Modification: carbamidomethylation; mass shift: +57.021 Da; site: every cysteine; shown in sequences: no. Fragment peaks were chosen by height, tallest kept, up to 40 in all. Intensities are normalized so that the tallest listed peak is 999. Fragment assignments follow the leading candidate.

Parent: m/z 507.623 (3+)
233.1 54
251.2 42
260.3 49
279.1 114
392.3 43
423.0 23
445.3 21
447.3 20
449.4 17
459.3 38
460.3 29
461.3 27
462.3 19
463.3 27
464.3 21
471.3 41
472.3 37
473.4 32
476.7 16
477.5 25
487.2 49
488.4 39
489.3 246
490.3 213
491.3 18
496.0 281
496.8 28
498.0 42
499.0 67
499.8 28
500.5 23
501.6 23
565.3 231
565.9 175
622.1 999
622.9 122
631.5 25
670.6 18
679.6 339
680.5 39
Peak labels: y2 (260.3), y7(2+) (423.0), y10(2+) (565.3), y11(2+) (622.1), y12(2+) (679.6), b2 (279.1), b3 (392.3), b11(2+) (631.5), a2 (251.2)
Hits:
* YDLIATVDKLELK (0.99)
Mods: none
Chemical formula: C70H117N15O22
Monoisotopic mass: 1519.8498 Da
Protein: Outer surface protein A (ospA, P0CL66)
Species: Borreliella burgdorferi
Measured neutral mass: 1519.847 Da
Order not fixed by the main ion series: I4-T6, V7-E11, L12-K13

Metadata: Organism: Borreliella burgdorferi. Protein digestion was performed with trypsin. MS2 spectra: CID, acquired on LTQ Orbitrap Velos. MS2 resolution: low (0.5 m/z tolerance).